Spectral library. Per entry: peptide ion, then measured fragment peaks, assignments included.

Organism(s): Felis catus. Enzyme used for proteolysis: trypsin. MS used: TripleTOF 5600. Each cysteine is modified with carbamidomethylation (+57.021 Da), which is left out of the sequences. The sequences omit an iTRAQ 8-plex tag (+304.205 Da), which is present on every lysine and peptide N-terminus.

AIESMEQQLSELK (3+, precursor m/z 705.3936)
104.052	11	M immonium
110.069	15	?
129.101	41	?
130.064	11	?
136.074	69	?
139.085	11	?
143.098	14	?
145.100	11	?
145.110	11	?
147.109	22	?
159.091	33	?
171.058	21	?
201.101	14	?
201.123	13	?
201.181	49	?
203.182	25	?
205.186	25	?
219.193	35	?
221.190	16	?
223.199	18	?
227.103	11	?
234.092	10	?
240.098	14	?
305.209	30	?
312.151	11	?
376.237	20	?
376.251	24	b1
404.285	12	?
418.284	20	?
418.302	11	?
451.314	100	y1
487.304	14	?
489.334	29	b2
523.289	10	?
524.285	12	?
564.396	59	y2
586.386	10	?
604.392	15	?
618.358	15	?
618.376	10	b3
619.381	10	?
619.410	16	?
636.367	20	?
687.385	12	?
687.408	13	b4-H2O
727.410	10	?
733.441	28	?
754.361	21	?
780.479	20	y4
780.506	11	?
783.422	11	?
784.425	23	?
784.455	22	?
785.443	21	?
793.513	10	?
804.470	35	?
836.440	15	b5
836.472	14	?
917.531	16	?
947.527	11	?
965.499	14	b6
1051.479	11	?
1053.492	11	?
1101.629	10	?
Estimated confidence: secure

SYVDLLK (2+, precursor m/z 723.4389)
110.073	29	?
136.076	9	Y immonium
141.094	6	?
143.099	5	?
143.108	8	?
145.105	16	?
147.114	7	?
149.118	6	?
175.119	7	?
201.184	35	?
203.186	16	?
205.192	15	?
209.101	6	?
219.195	24	?
221.194	8	?
223.199	9	?
305.208	11	?
374.226	10	?
374.244	7	?
392.248	12	b1
419.247	6	?
433.272	7	?
451.317	30	y1
451.335	6	?
537.285	6	?
547.300	10	?
548.293	22	?
549.310	9	?
555.308	14	b2
564.408	7	y2
646.375	8	?
654.375	11	b3
677.480	11	y3
694.388	6	?
734.375	12	?
769.376	14	?
769.395	34	b4
769.431	6	?
792.510	6	y4
794.463	10	?
863.399	6	?
863.432	8	?
864.400	11	?
864.435	14	?
882.454	6	?
882.485	12	b5
882.512	7	?
909.483	8	?
995.557	13	?
995.580	13	b6
1001.473	9	?
1023.505	8	?
1054.651	7	y6
1071.521	5	?
1094.563	5	?
1095.520	11	?
1096.564	7	?
1141.629	14	?
1141.674	46	?
1141.714	11	?
1167.587	7	?
1227.706	6	?
1445.880	100	p
2167.057	7	?
Estimated confidence: secure